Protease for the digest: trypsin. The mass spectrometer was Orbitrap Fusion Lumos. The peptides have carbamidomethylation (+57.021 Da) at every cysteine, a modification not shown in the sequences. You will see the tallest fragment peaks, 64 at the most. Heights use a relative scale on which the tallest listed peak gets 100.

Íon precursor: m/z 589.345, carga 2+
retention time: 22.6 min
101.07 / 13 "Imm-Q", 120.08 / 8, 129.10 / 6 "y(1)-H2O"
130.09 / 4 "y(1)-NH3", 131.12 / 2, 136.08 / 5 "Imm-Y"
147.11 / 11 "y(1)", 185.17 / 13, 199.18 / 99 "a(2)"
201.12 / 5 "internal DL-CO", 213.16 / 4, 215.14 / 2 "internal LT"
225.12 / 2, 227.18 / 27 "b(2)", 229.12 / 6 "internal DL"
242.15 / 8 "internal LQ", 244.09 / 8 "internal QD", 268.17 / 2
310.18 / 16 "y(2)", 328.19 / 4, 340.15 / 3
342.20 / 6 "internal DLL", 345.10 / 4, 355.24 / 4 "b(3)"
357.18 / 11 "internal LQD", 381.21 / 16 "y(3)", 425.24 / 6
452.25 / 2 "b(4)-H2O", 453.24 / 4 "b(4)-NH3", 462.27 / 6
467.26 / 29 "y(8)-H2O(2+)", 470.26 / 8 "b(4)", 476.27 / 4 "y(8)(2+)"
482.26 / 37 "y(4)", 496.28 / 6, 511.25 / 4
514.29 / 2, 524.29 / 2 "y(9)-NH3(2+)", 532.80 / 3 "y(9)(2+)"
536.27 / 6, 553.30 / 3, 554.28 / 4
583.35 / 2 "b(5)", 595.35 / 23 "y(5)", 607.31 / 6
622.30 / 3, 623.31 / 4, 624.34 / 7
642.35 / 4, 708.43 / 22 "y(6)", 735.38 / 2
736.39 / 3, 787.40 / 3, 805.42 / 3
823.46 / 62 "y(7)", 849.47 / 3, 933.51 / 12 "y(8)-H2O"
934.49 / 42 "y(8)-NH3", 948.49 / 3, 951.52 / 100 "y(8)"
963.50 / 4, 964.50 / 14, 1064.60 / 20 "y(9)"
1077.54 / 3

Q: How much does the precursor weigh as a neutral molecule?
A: By the relation M = (m/z − 1.00728) × 2, M is 1176.675 Da.

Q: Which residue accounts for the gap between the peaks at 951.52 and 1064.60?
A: The difference is 113.08, which corresponds to leucine or isoleucine (L/I), residue mass 113.08.

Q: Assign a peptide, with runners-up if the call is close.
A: LLQDLLTAYK - 99%
Another precursor seems to contribute: VIDLICPFAK/2 at m/z 588.33, with b(2) = 213.16, b(3) = 328.19, y(4) = 462.27, y(5) = 622.30, y(6) = 735.38, y(8) = 963.50